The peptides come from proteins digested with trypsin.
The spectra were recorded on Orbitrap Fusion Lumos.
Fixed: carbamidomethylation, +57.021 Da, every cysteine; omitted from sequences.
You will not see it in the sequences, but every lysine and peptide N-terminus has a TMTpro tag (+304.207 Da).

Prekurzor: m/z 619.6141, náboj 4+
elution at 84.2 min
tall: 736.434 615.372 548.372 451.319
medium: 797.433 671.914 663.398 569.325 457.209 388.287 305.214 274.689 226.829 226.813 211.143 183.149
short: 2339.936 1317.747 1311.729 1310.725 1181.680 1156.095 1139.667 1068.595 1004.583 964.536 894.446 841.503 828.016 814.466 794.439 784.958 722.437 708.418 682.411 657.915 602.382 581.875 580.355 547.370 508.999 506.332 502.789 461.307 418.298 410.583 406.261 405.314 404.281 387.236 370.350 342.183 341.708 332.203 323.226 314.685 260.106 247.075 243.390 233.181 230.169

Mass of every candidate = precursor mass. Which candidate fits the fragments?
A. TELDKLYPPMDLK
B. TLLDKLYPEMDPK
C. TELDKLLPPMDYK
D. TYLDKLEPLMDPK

D fits best. The counts of b and y ions that match are 6 for A, 9 for B, 2 for C and 18 for D.

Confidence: very high, 99%
Peak labels: [(183.149, "internal PL-CO"), (211.143, "internal PL"), (247.075, "internal MD"), (274.689, "y2++"), (305.214, "cleaved tag"), (332.203, "y3++"), (342.183, "internal PLM"), (406.261, "b1"), (451.319, "y1"), (457.209, "internal PLMD"), (502.789, "y6++"), (548.372, "y2"), (569.325, "b2"), (615.372, "b5++"), (663.398, "y3"), (671.914, "b6++"), (682.411, "b3"), (736.434, "b7++"), (784.958, "b8++"), (794.439, "y4"), (797.433, "b4"), (841.503, "b9++"), (964.536, "b11++"), (1004.583, "y6")]